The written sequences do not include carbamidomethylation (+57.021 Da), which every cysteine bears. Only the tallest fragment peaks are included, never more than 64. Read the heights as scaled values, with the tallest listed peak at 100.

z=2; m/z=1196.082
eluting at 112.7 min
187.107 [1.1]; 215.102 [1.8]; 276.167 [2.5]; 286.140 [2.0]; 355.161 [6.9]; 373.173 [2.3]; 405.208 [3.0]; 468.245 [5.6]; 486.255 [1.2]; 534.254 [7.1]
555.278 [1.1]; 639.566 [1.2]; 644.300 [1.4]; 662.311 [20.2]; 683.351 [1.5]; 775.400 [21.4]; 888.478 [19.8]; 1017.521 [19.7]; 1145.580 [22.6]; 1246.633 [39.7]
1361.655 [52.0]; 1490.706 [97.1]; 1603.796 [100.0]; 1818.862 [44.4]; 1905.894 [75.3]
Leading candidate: DVASLSSQLQ[Deamidated]DTQELLQEETR, high, 98%
Mods: deamidation on Q10; Calculated mass: 2390.1449 Da; Bonds covered: 17 of 20; Protein match: Myosin-11 (MYH11, P35749); Location: 1309-1329; Protein's organism: Homo sapiens; Precursor neutral mass: 2390.149 Da; Stretches of unproven order: D1-V2, S7-Q8, T20-R21
Ions assigned: 1603.796 y13, 1490.706 y12, 1905.894 y16, 1361.655 y11, 1818.862 y15, 1246.633 y10, 1145.580 y9, 775.400 y6, 662.311 y5, 888.478 y7, 1017.521 y8, 534.254 y4, 355.161 b4-H2O, 468.245 b5-H2O, 405.208 y3, 276.167 y2, 373.173 b4, 286.140 b3, 215.102 b2, 644.300 y5-H2O, 486.255 b5, 187.107 a2, 555.278 b6-H2O

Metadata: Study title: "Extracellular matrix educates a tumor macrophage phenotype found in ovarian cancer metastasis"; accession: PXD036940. Derived from Homo sapiens. Conditions of this sample: clinical group: ovarian cancer metastasis; extract: ECM enrichment, urea solubilization, trypsin digest. The peptides come from proteins digested with trypsin. Spectra were acquired on Q Exactive.